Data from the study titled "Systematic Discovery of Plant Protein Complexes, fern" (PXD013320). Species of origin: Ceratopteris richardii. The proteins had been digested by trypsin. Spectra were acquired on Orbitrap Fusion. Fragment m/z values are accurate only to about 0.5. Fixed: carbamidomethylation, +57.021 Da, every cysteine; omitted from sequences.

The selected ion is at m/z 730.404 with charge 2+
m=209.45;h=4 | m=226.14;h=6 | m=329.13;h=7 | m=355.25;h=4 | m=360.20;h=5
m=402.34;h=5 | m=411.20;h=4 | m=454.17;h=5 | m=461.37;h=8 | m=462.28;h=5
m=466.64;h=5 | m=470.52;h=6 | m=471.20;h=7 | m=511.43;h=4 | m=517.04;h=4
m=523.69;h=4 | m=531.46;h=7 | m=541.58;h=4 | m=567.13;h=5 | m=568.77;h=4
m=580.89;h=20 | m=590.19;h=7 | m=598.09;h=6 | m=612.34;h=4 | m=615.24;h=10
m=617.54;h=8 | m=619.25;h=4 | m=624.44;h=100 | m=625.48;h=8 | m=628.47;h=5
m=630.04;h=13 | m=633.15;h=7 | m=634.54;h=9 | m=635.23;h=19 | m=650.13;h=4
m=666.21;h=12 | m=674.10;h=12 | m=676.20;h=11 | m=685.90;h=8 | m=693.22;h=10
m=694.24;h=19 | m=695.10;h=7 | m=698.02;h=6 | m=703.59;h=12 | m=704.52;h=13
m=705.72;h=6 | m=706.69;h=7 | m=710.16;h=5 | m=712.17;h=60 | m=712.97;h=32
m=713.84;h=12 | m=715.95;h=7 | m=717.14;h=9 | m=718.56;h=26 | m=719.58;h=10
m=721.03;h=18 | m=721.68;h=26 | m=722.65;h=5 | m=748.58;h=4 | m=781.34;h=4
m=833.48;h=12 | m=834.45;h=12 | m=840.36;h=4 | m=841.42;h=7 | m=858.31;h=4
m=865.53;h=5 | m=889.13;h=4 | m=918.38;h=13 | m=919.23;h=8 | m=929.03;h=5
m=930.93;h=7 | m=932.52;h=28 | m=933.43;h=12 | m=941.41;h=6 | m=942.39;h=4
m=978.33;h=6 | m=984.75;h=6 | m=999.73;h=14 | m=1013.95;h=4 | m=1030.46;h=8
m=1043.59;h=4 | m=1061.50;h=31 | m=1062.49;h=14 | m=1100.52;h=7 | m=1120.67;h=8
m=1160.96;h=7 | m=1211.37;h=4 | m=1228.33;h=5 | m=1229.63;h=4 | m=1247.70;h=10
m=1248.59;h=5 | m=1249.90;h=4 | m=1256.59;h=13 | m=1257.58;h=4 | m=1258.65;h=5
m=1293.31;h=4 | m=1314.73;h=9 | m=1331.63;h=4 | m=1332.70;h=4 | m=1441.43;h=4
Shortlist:
- LVSVEVDKETGVGK, probability 0.99
Mods: none | Elemental formula: C63H110N16O23 | Backbone bonds with an ion: 10 of 13 | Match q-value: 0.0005 | Protein: Lipoxygenase (KP509_04G085100, A0A8T2UYV8) | Neutral mass: 1458.793 Da
Annotation:
  624.44 y12(2+)
  1061.50 y10
  932.52 y9
  721.68 p-H2O(2+)
  718.56 y7
  580.89 y11(2+)
  999.73 b9
  1062.49 y10 13C
  1256.59 b12
  674.10 y13(2+)
  833.48 y8
  933.43 y9 13C
  1247.70 y12
  719.58 y7 13C
  461.37 y5
  1100.52 b10
  1248.59 y12 13C
  360.20 y4
  1043.59 y10-H2O
  1257.58 b12 13C
  1229.63 y12-H2O